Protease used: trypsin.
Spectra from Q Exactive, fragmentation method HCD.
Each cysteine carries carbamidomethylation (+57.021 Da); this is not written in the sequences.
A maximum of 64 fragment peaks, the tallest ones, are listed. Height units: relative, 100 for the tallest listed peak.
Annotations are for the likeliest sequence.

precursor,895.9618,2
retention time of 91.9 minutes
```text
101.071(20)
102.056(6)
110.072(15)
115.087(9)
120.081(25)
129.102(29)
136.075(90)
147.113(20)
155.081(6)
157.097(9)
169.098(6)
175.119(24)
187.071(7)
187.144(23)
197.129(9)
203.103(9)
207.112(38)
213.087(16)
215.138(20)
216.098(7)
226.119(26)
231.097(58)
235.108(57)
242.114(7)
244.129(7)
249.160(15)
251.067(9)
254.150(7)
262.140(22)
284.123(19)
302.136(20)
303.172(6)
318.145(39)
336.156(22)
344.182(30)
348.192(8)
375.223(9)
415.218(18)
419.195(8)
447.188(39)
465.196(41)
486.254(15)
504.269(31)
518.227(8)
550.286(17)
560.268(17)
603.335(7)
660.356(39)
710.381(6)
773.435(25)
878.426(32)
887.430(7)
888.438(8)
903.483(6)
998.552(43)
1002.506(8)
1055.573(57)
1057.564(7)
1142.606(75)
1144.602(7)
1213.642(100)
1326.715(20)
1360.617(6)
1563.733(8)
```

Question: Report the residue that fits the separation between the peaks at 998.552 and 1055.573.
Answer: It works out to 57.021, which fits glycine (G) (residue mass 57.021).

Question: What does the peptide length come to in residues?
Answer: Number of residues: 17.

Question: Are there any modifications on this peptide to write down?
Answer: No.

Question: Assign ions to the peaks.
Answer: y1 147.11, y2 262.14, y3 375.22, y4 504.27, y5 603.34, y6 660.36, y7 773.44, y9 998.55, y10 1055.57, y11 1142.61, y12 1213.64, y13 1326.72, b2 235.11, b3 336.16, b4 465.20, y1-H2O 129.10, y2-H2O 244.13, y4-H2O 486.25, b3-H2O 318.15, b4-H2O 447.19, b5-H2O 560.27, a2 207.11, internal-GP 155.08, internal-GV 157.10, internal-TE-CO 203.10, internal-TE-H2O 213.09, internal-ASG 216.10, internal-PQ 226.12, internal-TE 231.10, internal-SGP 242.11, internal-ATE-H2O 284.12, internal-ATE 302.14, internal-TEI 344.18, internal-ATEI 415.22, immonium Q 101.07, immonium E 102.06, immonium Y 136.08

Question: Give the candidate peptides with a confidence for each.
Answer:
#1 YATEIASGPQLGVELDK 0.99

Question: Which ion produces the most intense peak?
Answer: Peak at m/z 1213.642, assigned y12: the last 12 residues (ASGPQLGVELDK), charge 1+.

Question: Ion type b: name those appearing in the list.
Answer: b2, b3 and b4.